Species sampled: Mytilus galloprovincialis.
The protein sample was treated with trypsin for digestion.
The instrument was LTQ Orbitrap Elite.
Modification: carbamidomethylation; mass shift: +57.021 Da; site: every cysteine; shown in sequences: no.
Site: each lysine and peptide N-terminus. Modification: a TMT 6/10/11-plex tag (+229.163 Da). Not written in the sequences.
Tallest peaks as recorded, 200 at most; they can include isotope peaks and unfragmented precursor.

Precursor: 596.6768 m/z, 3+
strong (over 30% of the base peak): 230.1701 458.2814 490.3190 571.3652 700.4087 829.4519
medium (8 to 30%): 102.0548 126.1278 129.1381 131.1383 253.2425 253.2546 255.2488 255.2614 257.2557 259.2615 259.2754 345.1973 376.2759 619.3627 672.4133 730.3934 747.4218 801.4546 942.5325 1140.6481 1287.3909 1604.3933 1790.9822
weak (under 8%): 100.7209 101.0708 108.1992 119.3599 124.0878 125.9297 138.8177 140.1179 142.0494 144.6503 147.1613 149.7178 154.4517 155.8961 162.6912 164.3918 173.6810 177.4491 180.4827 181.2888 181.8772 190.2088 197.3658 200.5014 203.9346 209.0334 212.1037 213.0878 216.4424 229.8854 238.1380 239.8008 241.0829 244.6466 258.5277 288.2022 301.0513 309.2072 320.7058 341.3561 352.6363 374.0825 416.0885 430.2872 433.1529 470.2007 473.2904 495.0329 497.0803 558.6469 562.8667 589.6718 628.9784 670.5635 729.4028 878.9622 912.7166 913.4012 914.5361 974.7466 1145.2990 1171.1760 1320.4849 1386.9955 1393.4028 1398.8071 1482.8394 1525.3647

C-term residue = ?
K (lysine).

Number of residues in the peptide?
Peptide length = 11 residues.

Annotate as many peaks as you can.
376.2759 is y1 | 490.3190 is y2 | 619.3627 is y3 | 747.4218 is y4 | 345.1973 is b1 | 458.2814 is b2 | 571.3652 is b3 | 700.4087 is b4 | 829.4519 is b5 | 942.5325 is b6 | 473.2904 is y2-NH3 | 729.4028 is y4-H2O | 730.3934 is y4-NH3 | 430.2872 is a2 | 672.4133 is a4 | 801.4546 is a5 | 914.5361 is a6 | 101.0708 is imm(Q) | 102.0548 is imm(E) | 230.1701 is cleaved tag | 126.1278 is tag reporter | 129.1381 is tag reporter | 131.1383 is tag reporter

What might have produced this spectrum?
DLIEELVQENK
Confidence: 99%

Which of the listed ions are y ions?
y1, y2, y3 and y4.